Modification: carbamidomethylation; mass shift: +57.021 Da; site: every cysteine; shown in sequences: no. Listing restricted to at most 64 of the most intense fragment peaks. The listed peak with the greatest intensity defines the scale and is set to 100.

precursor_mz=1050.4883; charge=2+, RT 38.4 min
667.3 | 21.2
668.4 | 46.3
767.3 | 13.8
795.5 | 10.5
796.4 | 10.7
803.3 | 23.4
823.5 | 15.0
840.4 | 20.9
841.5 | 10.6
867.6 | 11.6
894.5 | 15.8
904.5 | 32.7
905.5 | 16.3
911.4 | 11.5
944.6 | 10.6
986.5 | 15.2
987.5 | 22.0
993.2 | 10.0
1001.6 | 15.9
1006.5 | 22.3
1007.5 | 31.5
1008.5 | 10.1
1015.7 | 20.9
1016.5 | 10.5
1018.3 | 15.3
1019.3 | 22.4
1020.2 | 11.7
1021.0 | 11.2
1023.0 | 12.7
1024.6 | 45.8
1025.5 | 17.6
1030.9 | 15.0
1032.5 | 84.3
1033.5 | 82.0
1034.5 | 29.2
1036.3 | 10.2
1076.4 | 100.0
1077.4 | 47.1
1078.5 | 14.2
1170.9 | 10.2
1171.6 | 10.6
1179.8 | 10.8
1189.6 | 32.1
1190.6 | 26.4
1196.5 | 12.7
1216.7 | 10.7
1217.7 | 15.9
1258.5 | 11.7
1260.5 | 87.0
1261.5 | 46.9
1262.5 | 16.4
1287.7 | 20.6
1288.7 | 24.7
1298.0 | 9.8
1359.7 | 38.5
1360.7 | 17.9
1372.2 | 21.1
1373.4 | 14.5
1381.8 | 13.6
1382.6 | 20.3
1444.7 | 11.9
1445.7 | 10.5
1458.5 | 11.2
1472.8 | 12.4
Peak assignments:
803.3 y10+
904.5 y11+ +T
1019.3 y12+ +D
1076.4 y13+ +G
1189.6 y14+ +L
1260.5 y15+ +A
1359.7 y16+ +V
1472.8 y17+ +I
840.4 b9+
911.4 b10+ +A
1024.6 b11+ +L
1196.5 b13+ +GD
894.5 b10-NH3+
1006.5 b11-H2O+
1007.5 b11-NH3+
841.5 b9+ M+1
905.5 y11+ M+1
1008.5 b11-NH3+ M+1
1020.2 y12+ M+1
1025.5 b11+ M+1
1077.4 y13+ M+1
1190.6 y14+ M+1
1261.5 y15+ M+1
1360.7 y16+ M+1
Best candidate: GGVQGNDIVALGDTGGGNGGDGGR
ID confidence: probable, 90%
Monoisotopic mass: 2098.9628 Da
Backbone bonds with an ion: 8 of 23
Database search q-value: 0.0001
Source protein: RWP-RK domain-containing protein (CHLRE_04g218050v5, A0A2K3DU19)
Location: 437-460
Measured neutral mass: 2098.962 Da
Stretches of unproven order: G1-D7, G15-R24

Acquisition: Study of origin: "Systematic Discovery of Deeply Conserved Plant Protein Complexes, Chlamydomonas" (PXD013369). The sample originates from Chlamydomonas reinhardtii. Co-fractionation mass spectrometry (CF-MS) of Chlamydomonas reinhardtii native protein extracts, used to find conserved plant protein complexes. Whole-organism extract of strain UTEX 90 was separated by size exclusion and by ion exchange chromatography. An attempted nuclear extract of the cell-wall-less strain UTEX 2337 was separated by size exclusion. Each fraction was analysed by LC-MS/MS. Proteins were subjected to digestion with trypsin. How were the ions fragmented? By CID. Fragment tolerance: 0.5 m/z.